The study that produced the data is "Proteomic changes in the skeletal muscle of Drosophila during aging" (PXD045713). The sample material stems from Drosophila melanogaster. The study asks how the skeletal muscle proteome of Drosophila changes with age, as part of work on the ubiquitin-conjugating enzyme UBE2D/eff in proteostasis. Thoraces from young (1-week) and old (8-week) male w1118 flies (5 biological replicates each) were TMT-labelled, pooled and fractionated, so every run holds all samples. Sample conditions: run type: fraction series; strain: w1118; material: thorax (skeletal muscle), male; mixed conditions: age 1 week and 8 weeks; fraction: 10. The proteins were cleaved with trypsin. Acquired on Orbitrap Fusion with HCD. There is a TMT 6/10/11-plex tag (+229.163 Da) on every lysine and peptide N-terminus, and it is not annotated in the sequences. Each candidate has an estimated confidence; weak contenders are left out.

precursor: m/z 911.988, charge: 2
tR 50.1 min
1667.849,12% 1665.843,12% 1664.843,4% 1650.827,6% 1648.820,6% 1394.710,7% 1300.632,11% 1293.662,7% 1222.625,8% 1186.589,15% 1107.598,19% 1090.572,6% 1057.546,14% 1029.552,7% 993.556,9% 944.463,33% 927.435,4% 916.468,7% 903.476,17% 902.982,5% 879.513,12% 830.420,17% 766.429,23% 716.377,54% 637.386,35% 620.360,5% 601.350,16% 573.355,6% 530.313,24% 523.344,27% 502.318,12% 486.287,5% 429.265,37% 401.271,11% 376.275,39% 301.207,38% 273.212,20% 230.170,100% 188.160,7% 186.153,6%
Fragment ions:
  376.28 y1 +K
  523.34 y2 +F
  637.39 y3 +N
  766.43 y4 +E
  879.51 y5 +L
  993.56 y6 +N
  1107.60 y7 +N
  1222.63 y8 +D
  1293.66 y9 +A
  1394.71 y10 +T
  301.21 b1 +A
  429.27 b2 +Q
  530.31 b3 +T
  601.35 b4 +A
  716.38 b5 +D
  830.42 b6 +N
  944.46 b7 +N
  1057.55 b8 +L
  1186.59 b9 +E
  1300.63 b10 +N
  620.36 y3-NH3
  1090.57 y7-NH3
  927.44 b7-NH3
  273.21 a1
  401.27 a2
  502.32 a3
  573.36 a4
  916.47 a7
  1029.55 a8
  902.98 precursor-H2O++
  903.48 precursor-NH3++
  230.17 cleaved tag
Assignment: AQTADNNLENFK (99%)
Modified residues: only the fixed ones | Chemical formula: C73[13C]8H129N19[15N]2O26 | Matched intensity: 92% | Cleavages seen: 11 of 11 | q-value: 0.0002 | Residues the ladder does not order: none